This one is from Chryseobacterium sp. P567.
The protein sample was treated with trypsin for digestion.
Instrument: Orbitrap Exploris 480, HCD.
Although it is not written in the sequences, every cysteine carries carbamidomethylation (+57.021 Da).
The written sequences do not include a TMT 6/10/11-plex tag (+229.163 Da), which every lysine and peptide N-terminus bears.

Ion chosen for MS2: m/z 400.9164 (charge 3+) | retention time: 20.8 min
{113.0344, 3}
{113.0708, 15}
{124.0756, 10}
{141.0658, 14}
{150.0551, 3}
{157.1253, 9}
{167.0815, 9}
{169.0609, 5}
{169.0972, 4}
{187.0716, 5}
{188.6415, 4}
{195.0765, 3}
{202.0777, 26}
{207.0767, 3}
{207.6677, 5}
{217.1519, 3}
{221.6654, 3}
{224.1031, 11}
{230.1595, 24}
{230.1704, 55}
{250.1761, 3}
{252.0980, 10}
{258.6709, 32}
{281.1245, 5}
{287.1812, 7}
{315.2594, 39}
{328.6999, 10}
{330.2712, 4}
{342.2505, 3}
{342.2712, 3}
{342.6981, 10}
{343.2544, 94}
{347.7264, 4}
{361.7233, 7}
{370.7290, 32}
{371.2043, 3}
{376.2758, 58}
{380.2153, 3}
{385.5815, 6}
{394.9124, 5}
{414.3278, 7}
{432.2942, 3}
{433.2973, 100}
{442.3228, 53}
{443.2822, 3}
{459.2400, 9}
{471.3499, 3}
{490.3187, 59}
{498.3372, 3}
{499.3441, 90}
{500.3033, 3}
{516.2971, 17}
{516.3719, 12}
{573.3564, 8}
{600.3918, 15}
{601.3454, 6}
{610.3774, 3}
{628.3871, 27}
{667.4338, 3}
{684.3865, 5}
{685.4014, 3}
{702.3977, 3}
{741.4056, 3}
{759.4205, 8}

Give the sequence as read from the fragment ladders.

For the precursor at m/z 400.9164 in charge state 3+, the neutral mass is 1199.727 Da.

y series, read from the C-terminus, beginning at water plus a proton (19.018):
y1 376.2758: +357.2580 = K(+229.16)
y2 433.2973: +57.0215 = G
y3 490.3187: +57.0214 = G
y4 573.3564: +83.0377 = T(-18.01)
y5 702.3977: +129.0413 = E
y6 759.4205: +57.0228 = G
From the last y ion to the intact peptide (MH+): 441.31 = a gap that fits L/I + V, after taking off the terminal +229.16 (order open)

b ladder from the N-terminus, baseline proton = 1.007:
b1 343.2544: +342.2471 = L/I with the terminal +229.16
b2 442.3228: +99.0684 = V
b3 499.3441: +57.0213 = G
b4 628.3871: +129.0430 = E

With a calculated mass of 1199.728 Da, IVGET[Dehydrated]GGK is the matched peptide. The ladders do not distinguish L from I.

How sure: probable
Annotated peaks:
433.2973 → y2
343.2544 → b1
499.3441 → b3
490.3187 → y3
376.2758 → y1
230.1704 → whole tag
442.3228 → b2
315.2594 → a1
628.3871 → b4
113.0708 → int. T[Dehydrated]G-28
600.3918 → a4
141.0658 → int. T[Dehydrated]G
342.6981 → y5-18^2
759.4205 → y6
573.3564 → y4
414.3278 → a2
287.1812 → y4^2
684.3865 → y5-18
169.0609 → int. GE-18
187.0716 → int. GE
394.9124 → prec-18^3
188.6415 → y1^2
371.2043 → y6-18^2
741.4056 → y6-18
217.1519 → y2^2
380.2153 → y6^2
471.3499 → a3
702.3977 → y5
610.3774 → b4-18